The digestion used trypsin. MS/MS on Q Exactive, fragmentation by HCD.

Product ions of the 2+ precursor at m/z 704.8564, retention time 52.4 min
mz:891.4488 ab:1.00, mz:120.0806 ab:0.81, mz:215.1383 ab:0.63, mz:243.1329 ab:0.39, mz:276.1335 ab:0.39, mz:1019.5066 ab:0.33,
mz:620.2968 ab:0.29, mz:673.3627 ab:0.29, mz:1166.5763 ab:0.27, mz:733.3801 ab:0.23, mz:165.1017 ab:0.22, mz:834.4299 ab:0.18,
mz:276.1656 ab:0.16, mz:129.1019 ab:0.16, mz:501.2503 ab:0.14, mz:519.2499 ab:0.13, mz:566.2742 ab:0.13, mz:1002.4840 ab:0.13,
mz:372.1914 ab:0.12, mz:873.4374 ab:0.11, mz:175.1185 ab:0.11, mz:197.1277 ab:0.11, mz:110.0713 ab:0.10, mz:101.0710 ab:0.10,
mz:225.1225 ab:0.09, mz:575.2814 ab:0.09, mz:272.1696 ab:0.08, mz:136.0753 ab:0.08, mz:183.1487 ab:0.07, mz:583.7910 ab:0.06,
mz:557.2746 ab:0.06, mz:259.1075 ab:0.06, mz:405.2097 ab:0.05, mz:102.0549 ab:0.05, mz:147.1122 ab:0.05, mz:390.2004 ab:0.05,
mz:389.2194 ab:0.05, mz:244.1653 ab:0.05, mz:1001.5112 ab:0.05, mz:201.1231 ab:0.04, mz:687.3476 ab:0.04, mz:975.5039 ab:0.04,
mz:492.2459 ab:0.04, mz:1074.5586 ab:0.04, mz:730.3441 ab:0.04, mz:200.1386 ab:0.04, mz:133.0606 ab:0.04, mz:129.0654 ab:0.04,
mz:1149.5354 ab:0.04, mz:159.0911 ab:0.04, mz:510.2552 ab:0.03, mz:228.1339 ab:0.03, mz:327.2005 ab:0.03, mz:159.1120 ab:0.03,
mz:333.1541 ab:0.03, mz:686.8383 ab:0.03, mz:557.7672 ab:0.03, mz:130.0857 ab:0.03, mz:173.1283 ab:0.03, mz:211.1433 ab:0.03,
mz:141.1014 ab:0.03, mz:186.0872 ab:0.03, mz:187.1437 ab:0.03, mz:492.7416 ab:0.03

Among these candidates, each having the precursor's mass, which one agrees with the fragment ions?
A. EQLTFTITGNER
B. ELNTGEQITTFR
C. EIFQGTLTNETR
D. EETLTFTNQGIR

C fits best. b and y ions that find a matching peak: 1 for A, 4 for B, 15 for C and 1 for D.

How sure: near certain
Peaks accounted for:
101.0710 imm(Q)
102.0549 a1
120.0806 imm(F)
175.1185 y1
186.0872 internal QG
215.1383 a2
225.1225 b2-H2O
243.1329 b2
276.1335 internal FQ
276.1656 y2
333.1541 internal FQG
372.1914 b3-H2O
389.2194 internal IFQ
390.2004 b3
405.2097 y3
510.2552 y9^2
519.2499 y4
557.2746 b5-H2O
575.2814 b5
583.7910 y10^2
620.2968 y5
733.3801 y6
834.4299 y7
873.4374 b8-NH3
891.4488 y8
1002.4840 y9-NH3
1019.5066 y9
1166.5763 y10